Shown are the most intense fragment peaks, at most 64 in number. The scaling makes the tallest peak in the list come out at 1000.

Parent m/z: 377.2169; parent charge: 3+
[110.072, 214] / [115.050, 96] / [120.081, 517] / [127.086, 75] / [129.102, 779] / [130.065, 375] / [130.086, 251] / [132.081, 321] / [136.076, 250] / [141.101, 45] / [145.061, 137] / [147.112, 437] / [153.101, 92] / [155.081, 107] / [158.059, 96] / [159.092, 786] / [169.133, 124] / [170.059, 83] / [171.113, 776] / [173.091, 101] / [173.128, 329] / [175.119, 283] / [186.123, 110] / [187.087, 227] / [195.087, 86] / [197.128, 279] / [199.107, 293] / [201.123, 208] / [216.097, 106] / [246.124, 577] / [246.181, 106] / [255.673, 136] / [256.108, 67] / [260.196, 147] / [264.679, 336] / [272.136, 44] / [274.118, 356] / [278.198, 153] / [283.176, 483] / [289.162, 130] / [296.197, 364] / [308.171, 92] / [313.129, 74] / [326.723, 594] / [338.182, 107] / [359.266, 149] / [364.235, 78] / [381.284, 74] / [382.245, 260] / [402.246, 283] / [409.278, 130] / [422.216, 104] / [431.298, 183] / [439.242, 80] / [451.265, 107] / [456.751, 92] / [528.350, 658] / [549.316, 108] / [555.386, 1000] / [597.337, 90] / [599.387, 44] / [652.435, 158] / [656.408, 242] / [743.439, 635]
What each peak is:
m/z 147.112: y(1)
m/z 246.181: y(2)
m/z 431.298: y(4)
m/z 528.350: y(5)
m/z 264.679: y(5)²⁺
m/z 599.387: y(6)
m/z 656.408: y(7)
m/z 743.439: y(8)
m/z 201.123: b(2)
m/z 129.102: y(1)-H2O
m/z 130.086: y(1)-NH3
m/z 456.751: y(9)-NH3²⁺
m/z 173.128: a(2)
m/z 216.097: int SGA
m/z 283.176: int PGK
m/z 382.245: int PGKV
m/z 159.092: Imm-W
Rank 1: LSWSGAPGKVK
Reliability: confident
PTMs: none | Molecular formula: C52H84N14O14 | Calculated monoisotopic mass: 1128.6291 Da | Error: -0.2 ppm | Explained intensity: 38% | Backbone bonds with an ion: 8 of 10 | Source protein: Collagen alpha-1(XII) chain (COL12A1, Q99715) | Precursor neutral mass: 1128.629 Da

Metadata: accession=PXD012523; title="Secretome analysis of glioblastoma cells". The sample was prepared from Homo sapiens. The sample: strain: LN308 glioblastoma cell line; material: conditioned medium (secretome); medium: serum-free DMEM; extract: ethanol-precipitated proteins, tryptic digest. Protease used: trypsin. MS2 spectra: HCD, acquired on Q Exactive.